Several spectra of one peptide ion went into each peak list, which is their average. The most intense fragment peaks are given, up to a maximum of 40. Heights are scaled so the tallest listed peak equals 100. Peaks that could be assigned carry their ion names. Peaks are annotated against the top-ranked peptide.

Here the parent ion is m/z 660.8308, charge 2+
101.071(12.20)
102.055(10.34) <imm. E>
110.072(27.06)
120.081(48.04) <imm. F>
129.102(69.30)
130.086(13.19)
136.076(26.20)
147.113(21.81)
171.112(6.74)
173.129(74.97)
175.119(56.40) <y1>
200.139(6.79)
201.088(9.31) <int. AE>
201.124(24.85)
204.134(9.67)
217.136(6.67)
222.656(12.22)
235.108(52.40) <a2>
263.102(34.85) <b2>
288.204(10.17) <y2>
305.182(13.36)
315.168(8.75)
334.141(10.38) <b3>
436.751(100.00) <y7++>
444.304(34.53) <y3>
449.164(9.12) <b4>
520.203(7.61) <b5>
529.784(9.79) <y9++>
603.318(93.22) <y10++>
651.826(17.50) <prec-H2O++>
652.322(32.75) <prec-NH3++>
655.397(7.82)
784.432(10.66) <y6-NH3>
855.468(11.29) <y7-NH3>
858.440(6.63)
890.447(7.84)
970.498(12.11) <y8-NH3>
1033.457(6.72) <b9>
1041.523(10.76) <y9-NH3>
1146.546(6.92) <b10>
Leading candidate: DFADAELDRIR
Confidence: confident, 99%
Could also be: n/a
Modifications: none | Formula: C56H89N17O20 | Cleavages seen: 8 of 10 | From protein: Ribonuclease G (rng, P0A9J0) | Position in protein: 222-232 | Protein's organism: Escherichia coli

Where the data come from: The material is from Escherichia coli. The technique used to fragment the peptides was HCD.